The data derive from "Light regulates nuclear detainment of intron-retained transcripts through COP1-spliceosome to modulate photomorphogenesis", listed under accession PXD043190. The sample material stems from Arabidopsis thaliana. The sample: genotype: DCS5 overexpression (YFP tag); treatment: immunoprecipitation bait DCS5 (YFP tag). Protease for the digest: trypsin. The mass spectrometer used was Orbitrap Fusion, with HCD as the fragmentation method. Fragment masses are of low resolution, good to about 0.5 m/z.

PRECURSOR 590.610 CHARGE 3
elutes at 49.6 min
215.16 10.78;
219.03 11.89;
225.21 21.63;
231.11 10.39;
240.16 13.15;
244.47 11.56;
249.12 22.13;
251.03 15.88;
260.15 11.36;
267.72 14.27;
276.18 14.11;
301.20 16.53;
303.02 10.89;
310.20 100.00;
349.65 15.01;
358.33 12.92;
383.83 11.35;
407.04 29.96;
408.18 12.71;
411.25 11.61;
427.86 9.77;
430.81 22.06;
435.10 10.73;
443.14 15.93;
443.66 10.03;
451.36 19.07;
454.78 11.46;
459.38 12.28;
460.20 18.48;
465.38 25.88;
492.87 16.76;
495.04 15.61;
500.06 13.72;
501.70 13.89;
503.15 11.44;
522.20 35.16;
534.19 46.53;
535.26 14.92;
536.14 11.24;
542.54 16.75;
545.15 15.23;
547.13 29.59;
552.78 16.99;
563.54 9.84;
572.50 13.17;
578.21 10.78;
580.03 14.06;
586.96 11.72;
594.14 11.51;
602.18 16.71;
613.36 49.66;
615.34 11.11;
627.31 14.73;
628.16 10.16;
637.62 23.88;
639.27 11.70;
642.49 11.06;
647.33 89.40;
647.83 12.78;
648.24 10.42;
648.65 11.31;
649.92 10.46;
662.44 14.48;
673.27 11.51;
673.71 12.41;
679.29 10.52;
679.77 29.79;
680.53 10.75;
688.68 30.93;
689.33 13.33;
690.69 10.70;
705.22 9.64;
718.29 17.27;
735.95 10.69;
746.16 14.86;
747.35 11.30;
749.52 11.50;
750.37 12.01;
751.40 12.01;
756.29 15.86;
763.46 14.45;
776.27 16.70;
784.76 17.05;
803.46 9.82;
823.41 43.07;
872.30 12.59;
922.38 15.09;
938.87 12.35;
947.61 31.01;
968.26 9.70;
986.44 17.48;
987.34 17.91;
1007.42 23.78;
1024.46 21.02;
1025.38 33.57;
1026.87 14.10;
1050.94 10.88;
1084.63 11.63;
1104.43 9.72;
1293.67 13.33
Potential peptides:
1. PIEHGIVSNWDDMEK - 99%
Modified residues: none
Monoisotopic mass: 1768.8090 Da
Intensity explained: 20%
Bonds covered: 7 of 14
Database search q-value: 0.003
Marked peaks:
b5(2+): 267.72
y2: 276.18
y3: 407.04
y4: 522.20
b5: 534.19
b5+i: 535.26
b6 or y11(2+): 647.33
y6: 823.41
b9: 947.61
y8: 1024.46
y11: 1293.67